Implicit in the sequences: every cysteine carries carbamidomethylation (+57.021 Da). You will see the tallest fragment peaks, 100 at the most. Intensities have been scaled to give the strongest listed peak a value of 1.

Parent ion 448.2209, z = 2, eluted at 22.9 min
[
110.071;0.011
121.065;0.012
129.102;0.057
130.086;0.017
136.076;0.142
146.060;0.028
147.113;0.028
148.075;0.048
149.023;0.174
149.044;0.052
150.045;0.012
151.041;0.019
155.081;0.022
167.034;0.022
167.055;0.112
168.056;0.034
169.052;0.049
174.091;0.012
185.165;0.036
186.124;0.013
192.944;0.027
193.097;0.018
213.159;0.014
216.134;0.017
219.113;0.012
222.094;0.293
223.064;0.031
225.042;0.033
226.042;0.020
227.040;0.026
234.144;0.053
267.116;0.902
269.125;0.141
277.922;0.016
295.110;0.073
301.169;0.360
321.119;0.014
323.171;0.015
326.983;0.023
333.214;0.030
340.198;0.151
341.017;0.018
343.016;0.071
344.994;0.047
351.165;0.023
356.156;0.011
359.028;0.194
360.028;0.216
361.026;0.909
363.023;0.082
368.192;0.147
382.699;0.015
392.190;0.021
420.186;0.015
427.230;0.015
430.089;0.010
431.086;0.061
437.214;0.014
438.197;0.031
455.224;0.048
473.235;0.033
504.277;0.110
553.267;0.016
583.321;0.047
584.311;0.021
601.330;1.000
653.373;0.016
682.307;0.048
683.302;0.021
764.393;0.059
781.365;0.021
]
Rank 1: MYPGNVSK 99%
PTMs: none | Chemical formula: C39H62N10O12S | Mass error: +0.3 ppm | Residues whose order the peaks leave open: G4-N5
Peak assignments: 129.102 y1-H2O | 130.086 y1-NH3 | 136.076 imm Y | 147.113 y1 | 155.081 int PG | 216.134 y2-H2O | 234.144 y2 | 267.116 a2 | 269.125 int PGN | 295.110 b2 | 301.169 y6^2+ | 333.214 y3 | 368.192 int PGNV | 382.699 y7^2+ | 455.224 int PGNVS | 504.277 y5 | 583.321 y6-H2O | 601.330 y6 | 764.393 y7

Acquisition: Sample species: Homo sapiens. Dissociation method: HCD.